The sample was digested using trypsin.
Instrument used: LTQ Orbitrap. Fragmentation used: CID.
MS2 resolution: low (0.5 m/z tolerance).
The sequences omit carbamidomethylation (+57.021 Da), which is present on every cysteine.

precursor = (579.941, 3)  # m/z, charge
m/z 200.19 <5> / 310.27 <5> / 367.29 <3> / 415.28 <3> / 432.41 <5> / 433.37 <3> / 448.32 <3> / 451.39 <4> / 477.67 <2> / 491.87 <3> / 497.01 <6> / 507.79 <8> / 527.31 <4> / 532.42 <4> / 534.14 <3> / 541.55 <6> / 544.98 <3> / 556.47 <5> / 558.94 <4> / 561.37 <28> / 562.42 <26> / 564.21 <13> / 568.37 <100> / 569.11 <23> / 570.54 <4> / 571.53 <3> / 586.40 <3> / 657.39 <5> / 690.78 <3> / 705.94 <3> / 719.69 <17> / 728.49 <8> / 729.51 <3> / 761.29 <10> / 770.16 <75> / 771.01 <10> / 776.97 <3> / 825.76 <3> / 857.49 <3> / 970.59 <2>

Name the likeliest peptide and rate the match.
AQTGASHDLEAAFEYK
Match confidence: 0.99

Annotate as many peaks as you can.
200.19 is b2, 310.27 is y2, 541.55 is b11^2, 586.40 is y4, 657.39 is y5, 705.94 is b14-H2O^2, 719.69 is y13^2, 728.49 is y6, 729.51 is y6 iso1, 761.29 is y14-H2O^2 or y14-NH3^2, 770.16 is y14^2, 857.49 is y7, 970.59 is y8

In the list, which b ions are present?
b2 and b11.